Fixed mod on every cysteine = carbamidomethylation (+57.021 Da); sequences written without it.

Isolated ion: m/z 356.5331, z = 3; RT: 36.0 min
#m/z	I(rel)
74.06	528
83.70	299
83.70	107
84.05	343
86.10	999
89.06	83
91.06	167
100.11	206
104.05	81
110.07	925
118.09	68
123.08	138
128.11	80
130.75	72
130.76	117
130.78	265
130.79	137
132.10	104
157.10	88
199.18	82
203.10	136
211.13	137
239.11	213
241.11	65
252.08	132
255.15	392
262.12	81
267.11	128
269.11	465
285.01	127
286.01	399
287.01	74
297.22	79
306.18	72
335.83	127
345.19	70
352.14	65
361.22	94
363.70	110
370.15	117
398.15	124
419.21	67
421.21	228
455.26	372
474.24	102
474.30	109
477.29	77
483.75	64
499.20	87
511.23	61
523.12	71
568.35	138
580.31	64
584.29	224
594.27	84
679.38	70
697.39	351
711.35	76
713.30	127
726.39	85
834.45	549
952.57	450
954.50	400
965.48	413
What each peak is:
L/I immonium 86.10
H immonium 110.07
y1 118.09
a2 199.18
y5++ 306.18
y3 361.22
y6++ 363.70
y7++ 421.21
y4 474.30
y6 726.39
y8 954.50
Leading candidate: ILDDHLSRV (0.99)
Mods: none
Chemical formula: C46H78N14O15
Monoisotopic mass: 1066.5771 Da
Error: +0.3 ppm
Share of listed intensity explained: 26%
Bond coverage: 7 of 8
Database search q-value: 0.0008
From protein: Axin-2 (AXIN2, Q9Y2T1)
Protein positions: 438-446
Observed mass: 1066.577 Da
Order not shown by the fragments: S7-R8
Likely co-fragmented peptide: TMHELVTHV, 3+, precursor 356.18. Ions: y2 255.15, b3 370.15, y4 455.26, b4 499.20, y5 568.35, y6 697.39, b6 711.35, y7 834.45, y8 965.48

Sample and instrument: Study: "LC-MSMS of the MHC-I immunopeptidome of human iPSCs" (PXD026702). The sample under study is from Homo sapiens. Digestion: none; peptides measured without protease treatment. MS/MS acquired on Q Exactive HF.